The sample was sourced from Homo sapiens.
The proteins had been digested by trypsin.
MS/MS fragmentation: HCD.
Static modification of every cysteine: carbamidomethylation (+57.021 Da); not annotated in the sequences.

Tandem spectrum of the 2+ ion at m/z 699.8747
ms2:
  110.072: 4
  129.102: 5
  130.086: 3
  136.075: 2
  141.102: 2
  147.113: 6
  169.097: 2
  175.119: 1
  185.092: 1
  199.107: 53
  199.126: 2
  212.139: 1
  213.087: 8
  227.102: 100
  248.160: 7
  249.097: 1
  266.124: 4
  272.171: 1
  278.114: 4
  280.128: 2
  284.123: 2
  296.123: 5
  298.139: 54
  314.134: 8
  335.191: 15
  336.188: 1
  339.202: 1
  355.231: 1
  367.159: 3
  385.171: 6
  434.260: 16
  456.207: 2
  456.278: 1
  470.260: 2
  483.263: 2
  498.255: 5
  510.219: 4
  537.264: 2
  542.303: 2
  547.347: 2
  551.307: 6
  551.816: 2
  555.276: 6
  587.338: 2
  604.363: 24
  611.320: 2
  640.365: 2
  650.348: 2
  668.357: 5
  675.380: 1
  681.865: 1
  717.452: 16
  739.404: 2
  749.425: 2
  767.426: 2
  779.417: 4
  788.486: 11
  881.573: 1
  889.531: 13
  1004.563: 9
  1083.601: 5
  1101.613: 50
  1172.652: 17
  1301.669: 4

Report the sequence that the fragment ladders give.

The 2+ precursor at m/z 699.8747 corresponds to a neutral mass of 1397.735 Da.

y ladder from the C-terminus, baseline water + proton = 19.018:
y1 147.113: +128.095 = K
y2 248.160: +101.047 = T
y3 335.191: +87.031 = S
y4 434.260: +99.069 = V
y5 547.347: +113.087 = L/I
y6 604.363: +57.016 = G
y7 717.452: +113.089 = L/I
y8 788.486: +71.034 = A
y9 889.531: +101.045 = T
y10 1004.563: +115.032 = D
y11 1101.613: +97.050 = P
y12 1172.652: +71.039 = A
From the last y ion up to MH+: 226.09 = a mass that would fit E + P

Beginning at a proton (1.007), read the b ions from the N-terminus:
b2 227.102: +226.095 = a mass that would fit E + P
b3 298.139: +71.037 = A
b5 510.219: +212.080 = a mass that would fit D + P

So far the sequence reads [gap 226.095]APDTALGLVSTK, with masses in place of the unread parts. Any L could be I.

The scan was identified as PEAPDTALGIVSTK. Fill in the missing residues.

PE accounts for the 226.095 gap (calc. 226.095).
Whole peptide: calculated 1397.740 Da, measured 1397.735.

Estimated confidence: 0.99
Fragment ions:
147.113,y1
248.160,y2
335.191,y3
434.260,y4
547.347,y5
604.363,y6
717.452,y7
788.486,y8
889.531,y9
1004.563,y10
1101.613,y11
551.307,y11^2+
1172.652,y12
227.102,b2
298.139,b3
510.219,b5
129.102,y1-18
130.086,y1-17
587.338,y6-17
1083.601,y11-18
542.303,y11-18^2+
280.128,b3-18
199.107,a2
141.102,internal-AP-28
169.097,internal-AP
185.092,internal-PD-28
213.087,internal-PD
284.123,internal-APD
296.123,internal-PDT-18
314.134,internal-PDT
355.231,internal-ALGI
385.171,internal-APDT
498.255,internal-PDTAL
555.276,internal-PDTALG